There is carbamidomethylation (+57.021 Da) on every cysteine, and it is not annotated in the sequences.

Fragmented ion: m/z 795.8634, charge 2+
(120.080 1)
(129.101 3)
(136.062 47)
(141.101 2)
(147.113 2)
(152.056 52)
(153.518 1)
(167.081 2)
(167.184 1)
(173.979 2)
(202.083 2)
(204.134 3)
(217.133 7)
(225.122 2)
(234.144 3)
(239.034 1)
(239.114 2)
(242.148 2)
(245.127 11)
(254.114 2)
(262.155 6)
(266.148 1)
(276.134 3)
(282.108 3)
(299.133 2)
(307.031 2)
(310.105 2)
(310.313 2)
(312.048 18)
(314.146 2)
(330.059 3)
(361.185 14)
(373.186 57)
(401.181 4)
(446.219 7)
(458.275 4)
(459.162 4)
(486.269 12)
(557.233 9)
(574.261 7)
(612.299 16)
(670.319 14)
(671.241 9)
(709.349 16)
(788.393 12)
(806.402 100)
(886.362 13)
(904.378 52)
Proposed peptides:
1. NSPFQIPPPS[Phospho]PDSK: confident, 99%
PTMs: phosphorylation on S10
Molecular formula: C68H104N17O25P
Calculated monoisotopic mass: 1589.7127 Da
Cleavages seen: 7 of 13
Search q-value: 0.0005
Protein: Liprin-beta-1 (PPFIBP1, Q86W92)
Residues: 570-583
Species: Homo sapiens
Neutral mass: 1589.712 Da
Order not fixed by the main ion series: N1-S2, F4-Q5, P7-S10, P11-D12
Fragment assignments: y1 (147.11) | y2 (234.14) | y4 (446.22) | y8 (904.38) | b2 (202.08) | b3 (299.13) | b5 (574.26) | y1-H2O (129.10) | y6-H3PO4 (612.30) | y7-H3PO4 (709.35) | y8-H3PO4 (806.40) | y8-H2O (886.36) | b3-NH3 (282.11) | b5-NH3 (557.23) | b6-NH3 (670.32) | int(PF-CO) (217.13) | int(QI) (242.15) | int(PF) (245.13) | int(FQ) (276.13) | int(PFQ) (373.19) | int(PPPS[Phospho]) (459.16) | int(PFQI) (486.27) | int(PPPS[Phospho]PD) (671.24) | imm. F (120.08)

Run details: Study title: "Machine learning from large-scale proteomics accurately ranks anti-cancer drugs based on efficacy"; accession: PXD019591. The sample comes from Homo sapiens. Sample details: material: cancer cell line. The peptides come from proteins digested with trypsin. The instrument was Q Exactive Plus.